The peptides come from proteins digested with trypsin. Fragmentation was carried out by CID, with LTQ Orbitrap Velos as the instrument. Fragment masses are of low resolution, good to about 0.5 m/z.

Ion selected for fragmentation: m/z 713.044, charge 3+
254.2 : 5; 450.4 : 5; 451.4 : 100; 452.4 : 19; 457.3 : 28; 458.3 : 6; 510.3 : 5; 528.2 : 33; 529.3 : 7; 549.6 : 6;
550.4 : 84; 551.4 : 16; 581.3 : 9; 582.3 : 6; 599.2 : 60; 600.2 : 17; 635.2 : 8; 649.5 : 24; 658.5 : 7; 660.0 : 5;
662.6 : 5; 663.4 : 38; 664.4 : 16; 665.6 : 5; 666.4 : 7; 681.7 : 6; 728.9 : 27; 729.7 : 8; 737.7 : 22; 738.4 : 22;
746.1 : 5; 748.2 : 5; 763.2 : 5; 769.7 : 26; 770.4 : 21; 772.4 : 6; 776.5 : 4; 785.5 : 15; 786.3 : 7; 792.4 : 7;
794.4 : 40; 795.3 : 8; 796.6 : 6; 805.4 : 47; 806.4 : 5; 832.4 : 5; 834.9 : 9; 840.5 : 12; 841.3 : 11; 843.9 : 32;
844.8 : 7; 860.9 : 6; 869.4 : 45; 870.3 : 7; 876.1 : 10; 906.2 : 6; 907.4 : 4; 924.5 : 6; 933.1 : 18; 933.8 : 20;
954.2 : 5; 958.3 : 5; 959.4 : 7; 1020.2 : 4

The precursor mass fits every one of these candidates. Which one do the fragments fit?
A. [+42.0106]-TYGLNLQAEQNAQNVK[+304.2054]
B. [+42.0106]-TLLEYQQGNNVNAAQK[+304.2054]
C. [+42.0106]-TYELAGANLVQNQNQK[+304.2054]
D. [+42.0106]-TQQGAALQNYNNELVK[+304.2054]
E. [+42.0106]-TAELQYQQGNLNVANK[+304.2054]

Final answer: D, [+42.0106]-TQQGAALQNYNNELVK[+304.2054]. Matched ions (b and y): 5 for A, 4 for B, 5 for C, 17 for D and 6 for E.

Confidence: confident, 99%
Ions assigned: 254.2 -> b_2-H2O, 451.4 -> y_1, 452.4 -> y_1 iso1, 457.3 -> b_4, 458.3 -> b_4 iso1, 510.3 -> b_5-H2O, 528.2 -> b_5, 529.3 -> b_5 iso1, 550.4 -> y_2, 551.4 -> y_2 iso1, 581.3 -> b_6-H2O, 599.2 -> b_6, 600.2 -> b_6 iso1, 649.5 -> y_8 2+, 663.4 -> y_3, 664.4 -> y_3 iso1, 728.9 -> b_13-H2O 2+, 737.7 -> b_13 2+, 770.4 -> y_10 2+, 785.5 -> b_14-H2O 2+, 792.4 -> y_4, 794.4 -> b_14 2+, 805.4 -> y_11 2+, 834.9 -> b_15-H2O 2+, 840.5 -> b_8, 843.9 -> b_15 2+, 869.4 -> y_13 2+, 933.8 -> y_14 2+